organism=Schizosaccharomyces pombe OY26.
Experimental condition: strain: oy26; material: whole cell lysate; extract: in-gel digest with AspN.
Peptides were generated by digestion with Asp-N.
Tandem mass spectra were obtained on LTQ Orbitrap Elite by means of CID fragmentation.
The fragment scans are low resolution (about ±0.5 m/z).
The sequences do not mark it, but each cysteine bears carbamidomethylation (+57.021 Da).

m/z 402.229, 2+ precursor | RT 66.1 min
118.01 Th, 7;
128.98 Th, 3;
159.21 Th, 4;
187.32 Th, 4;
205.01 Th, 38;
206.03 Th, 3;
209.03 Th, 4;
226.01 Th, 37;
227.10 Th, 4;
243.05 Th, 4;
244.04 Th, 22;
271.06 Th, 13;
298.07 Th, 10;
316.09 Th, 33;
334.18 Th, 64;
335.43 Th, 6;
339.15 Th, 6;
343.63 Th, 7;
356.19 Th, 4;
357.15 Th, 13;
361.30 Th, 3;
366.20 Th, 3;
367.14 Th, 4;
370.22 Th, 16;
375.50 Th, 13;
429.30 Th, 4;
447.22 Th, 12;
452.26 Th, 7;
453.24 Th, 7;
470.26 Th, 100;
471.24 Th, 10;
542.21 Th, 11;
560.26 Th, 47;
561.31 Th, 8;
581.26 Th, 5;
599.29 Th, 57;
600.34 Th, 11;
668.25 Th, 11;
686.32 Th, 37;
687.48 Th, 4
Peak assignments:
- y1 +V, 118.01
- y2 +S, 205.01
- y3 +E, 334.18
- y4 +L, 447.22
- y5 +L, 560.26
- b2 +DK, 244.04
- b3 +L, 357.15
- b4 +L, 470.26
- b5 +E, 599.29
- b6 +S, 686.32
- y3-H2O, 316.09
- y4-H2O, 429.30
- y5-H2O, 542.21
- b2-H2O, 226.01
- b3-H2O, 339.15
- b4-H2O, 452.26
- b5-H2O, 581.26
- b6-H2O, 668.25
- b4 M+1, 471.24
- y5 M+1, 561.31
- b5 M+1, 600.34
- b6 M+1, 687.48
Candidates:
  DKLLESV (confidence 0.99)
Modifications: none | Calculated mass: 802.4436 Da | Intensity explained: 83% | Cleavages seen: 5 of 6 | Source protein: ATP-dependent RNA helicase uap56 (uap56, O13792) | Residues: 207-213 | Organism: Schizosaccharomyces pombe | Neutral mass: 802.443 Da | Residues the ladder does not order: D1-K2